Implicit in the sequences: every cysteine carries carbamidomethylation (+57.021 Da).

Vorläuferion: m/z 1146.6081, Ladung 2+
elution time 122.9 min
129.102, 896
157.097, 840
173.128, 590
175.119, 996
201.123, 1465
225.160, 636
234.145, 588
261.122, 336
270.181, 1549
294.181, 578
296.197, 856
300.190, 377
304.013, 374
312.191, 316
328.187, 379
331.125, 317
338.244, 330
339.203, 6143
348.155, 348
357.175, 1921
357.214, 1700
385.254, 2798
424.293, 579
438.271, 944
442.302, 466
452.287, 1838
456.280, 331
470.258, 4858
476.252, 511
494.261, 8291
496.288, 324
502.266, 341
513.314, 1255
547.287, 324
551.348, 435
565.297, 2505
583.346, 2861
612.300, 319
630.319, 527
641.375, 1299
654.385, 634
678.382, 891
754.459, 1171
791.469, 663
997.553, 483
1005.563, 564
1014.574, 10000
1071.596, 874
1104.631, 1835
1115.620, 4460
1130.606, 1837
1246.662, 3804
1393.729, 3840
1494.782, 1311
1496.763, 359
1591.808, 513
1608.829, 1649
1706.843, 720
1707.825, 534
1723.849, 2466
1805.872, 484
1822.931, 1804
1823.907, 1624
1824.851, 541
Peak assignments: a2 at 129.102 | b2 at 157.097 | int. LS-CO at 173.128 | y1 at 175.119 | int. LS at 201.123 | int. PY at 261.122 | b3 at 270.181 | int. VLS at 300.190 | int. IVD at 328.187 | int. DNT at 331.125 | b4-H2O at 339.203 | b4 at 357.214 | y3 at 385.254 | b5-H2O at 452.287 | y4-NH3 at 496.288 | int. PYLQ at 502.266 | y4 at 513.314 | y5 at 641.375 | y6 at 754.459 | y8-NH3 at 997.553 | y8 at 1014.574 | y9 at 1115.620 | y10 at 1246.662 | y11 at 1393.729 | y12 at 1494.782 | y13-NH3 at 1591.808 | y13 at 1608.829 | y14 at 1723.849 | y15 at 1822.931
Candidate peptides:
1) GVLSIVDNTFMTPYLQQPLR: 0.99
Modified residues: none
Molecular formula: C104H166N26O30S
Precursor error: +1.4 ppm
Explained intensity: 58%
Cleavages seen: 16 of 19
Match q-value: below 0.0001
Protein match: Cystathionine beta-lyase (metC, A0AAI8MLY3)
Observed mass: 2291.202 Da
Order taken from the database: G1-V2, P13-Y14, P18-L19

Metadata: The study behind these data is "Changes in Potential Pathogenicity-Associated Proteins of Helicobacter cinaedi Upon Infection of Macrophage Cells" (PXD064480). Taxonomy: Helicobacter cinaedi CCUG 18818 = ATCC BAA-847. Protease used: trypsin. What were the spectra measured on? Q Exactive HF.